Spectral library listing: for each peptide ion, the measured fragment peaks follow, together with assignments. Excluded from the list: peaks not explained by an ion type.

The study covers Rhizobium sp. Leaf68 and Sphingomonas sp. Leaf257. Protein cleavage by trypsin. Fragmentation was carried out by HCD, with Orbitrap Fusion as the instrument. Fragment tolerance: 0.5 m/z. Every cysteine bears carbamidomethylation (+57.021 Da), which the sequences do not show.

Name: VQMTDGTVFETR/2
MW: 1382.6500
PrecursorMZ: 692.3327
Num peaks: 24
175.24 7 y1
200.17 12 a2
211.11 36 b2-NH3
228.12 100 b2
276.22 17 y2
359.11 8 b3
405.14 11 y3
460.18 3 b4
552.23 25 y4
553.29 4 y4 isotope
575.28 3 b5
633.89 21 y11-H2O²⁺
651.38 15 y5
652.37 4 y5 isotope
752.39 8 y6
791.38 3 y7-H2O
809.46 46 y7
810.36 10 y7 isotope
924.47 29 y8
925.46 9 y8 isotope
1025.56 42 y9
1026.55 10 y9 isotope
1156.50 20 y10
1157.42 5 y10 isotope
Reliability: secure

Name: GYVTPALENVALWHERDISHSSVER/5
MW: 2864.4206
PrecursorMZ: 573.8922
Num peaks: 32
136.11 53 Y immonium
157.07 16 y1-H2O
159.08 10 W immonium
175.13 13 y1
193.10 100 a2
221.13 46 b2
320.18 14 b3
421.22 12 b4
457.58 8 y8²⁺
484.73 12 y12³⁺
490.27 12 y4
546.82 34 y13³⁺
577.30 29 y5
578.36 15 y5 isotope
593.47 12 y10²⁺
608.14 90 y15³⁺
641.25 21 y16³⁺
658.02 16 y11²⁺
679.23 23 y17³⁺
714.41 9 y6
722.28 30 y18³⁺
726.57 52 y12²⁺
759.86 35 y19³⁺
783.70 39 y20³⁺
801.45 9 y7
815.97 18 y21³⁺ or b22-H2O³⁺
819.62 72 y13²⁺
876.17 41 y14²⁺
911.69 72 y15²⁺
961.17 20 y16²⁺
1018.25 33 y17²⁺
1082.77 12 y18²⁺
Reliability: secure